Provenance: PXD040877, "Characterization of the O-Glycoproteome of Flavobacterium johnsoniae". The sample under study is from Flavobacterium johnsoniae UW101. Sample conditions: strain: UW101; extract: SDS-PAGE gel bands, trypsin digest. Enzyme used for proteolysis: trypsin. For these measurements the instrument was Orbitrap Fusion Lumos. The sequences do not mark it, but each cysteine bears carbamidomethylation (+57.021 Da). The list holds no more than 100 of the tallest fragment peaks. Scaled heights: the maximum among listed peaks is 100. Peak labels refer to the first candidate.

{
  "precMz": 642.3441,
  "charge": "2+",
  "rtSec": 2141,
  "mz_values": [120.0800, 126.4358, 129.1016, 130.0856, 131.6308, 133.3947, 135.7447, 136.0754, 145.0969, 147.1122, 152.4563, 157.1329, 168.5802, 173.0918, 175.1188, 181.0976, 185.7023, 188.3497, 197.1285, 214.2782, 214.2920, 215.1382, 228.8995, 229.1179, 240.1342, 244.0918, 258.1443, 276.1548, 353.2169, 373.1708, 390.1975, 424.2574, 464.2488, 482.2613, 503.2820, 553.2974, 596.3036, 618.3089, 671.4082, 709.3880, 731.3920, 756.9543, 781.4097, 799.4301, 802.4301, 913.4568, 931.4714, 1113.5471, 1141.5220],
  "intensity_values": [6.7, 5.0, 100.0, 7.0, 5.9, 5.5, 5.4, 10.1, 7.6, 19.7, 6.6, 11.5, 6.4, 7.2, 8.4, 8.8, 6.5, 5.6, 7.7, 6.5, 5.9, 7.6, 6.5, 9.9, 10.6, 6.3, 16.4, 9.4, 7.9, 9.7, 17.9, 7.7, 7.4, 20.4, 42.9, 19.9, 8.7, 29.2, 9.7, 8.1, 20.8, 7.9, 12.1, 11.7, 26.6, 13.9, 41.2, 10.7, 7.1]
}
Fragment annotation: 129.1016 y1-H2O, 130.0856 y1-NH3, 147.1122 y1, 197.1285 a2, 229.1179 int. ID, 244.0918 int. NE, 258.1443 y2-H2O, 276.1548 y2, 353.2169 b3, 373.1708 y3-NH3, 390.1975 y3, 464.2488 b4-H2O, 482.2613 b4, 503.2820 y4, 553.2974 b5, 618.3089 y5, 731.3920 y6, 781.4097 b7, 802.4301 y7, 913.4568 y8-H2O, 931.4714 y8
Match: [Gln->pyro-Glu]-QLKEAIDLNEK
Match confidence: 99%
Alternatives: none in contention
Mods: cyclisation to pyroglutamate on the N-terminus
Formula: C56H94N14O20
Calculated monoisotopic mass: 1282.6769 Da
Intensity explained: 67%
Backbone bonds with an ion: 8 of 10
Taxon: Flavobacterium johnsoniae
Measured neutral mass: 1282.674 Da
Residues the ladder does not order: Q1-K3